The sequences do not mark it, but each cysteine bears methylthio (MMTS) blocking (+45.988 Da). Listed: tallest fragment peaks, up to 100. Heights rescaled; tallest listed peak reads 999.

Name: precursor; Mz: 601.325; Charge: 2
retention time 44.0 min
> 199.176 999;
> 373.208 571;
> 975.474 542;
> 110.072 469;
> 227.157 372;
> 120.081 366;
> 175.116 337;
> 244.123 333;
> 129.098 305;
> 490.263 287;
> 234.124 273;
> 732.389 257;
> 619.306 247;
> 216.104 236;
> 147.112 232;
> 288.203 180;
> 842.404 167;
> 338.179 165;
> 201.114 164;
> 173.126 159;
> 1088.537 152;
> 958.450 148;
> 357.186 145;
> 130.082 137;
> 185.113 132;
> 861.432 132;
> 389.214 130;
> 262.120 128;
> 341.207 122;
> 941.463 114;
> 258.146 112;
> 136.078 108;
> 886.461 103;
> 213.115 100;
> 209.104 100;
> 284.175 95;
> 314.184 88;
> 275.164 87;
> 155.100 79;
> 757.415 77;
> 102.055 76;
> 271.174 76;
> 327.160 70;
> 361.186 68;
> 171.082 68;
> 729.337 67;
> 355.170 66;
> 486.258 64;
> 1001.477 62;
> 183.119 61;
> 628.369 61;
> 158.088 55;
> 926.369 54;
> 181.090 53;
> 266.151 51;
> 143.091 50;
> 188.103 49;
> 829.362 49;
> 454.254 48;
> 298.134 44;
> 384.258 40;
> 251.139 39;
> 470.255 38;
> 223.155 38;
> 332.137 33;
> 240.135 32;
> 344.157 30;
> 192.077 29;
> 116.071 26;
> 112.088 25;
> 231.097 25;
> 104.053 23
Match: IINELETNQK, probability 99%
Modified residues: none
Calculated mass: 1200.6350 Da
Matched intensity: 21%
Bond coverage: 7 of 9
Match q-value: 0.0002
Source protein: Mitochondrial proton/calcium exchanger protein (LETM1, Q5ZK33)
Organism: Gallus gallus
Observed mass: 1200.635 Da
Matched peaks: 102.055 imm E, 147.112 y1, 258.146 y2-NH3, 344.157 int TNQ, 389.214 y3, 470.255 b4, 490.263 y4, 619.306 y5, 732.389 y6, 861.432 y7, 958.450 y8-NH3, 975.474 y8

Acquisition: This one is from Gallus gallus. Digestion enzyme: trypsin. The mass spectrometer used for acquisition was Q Exactive.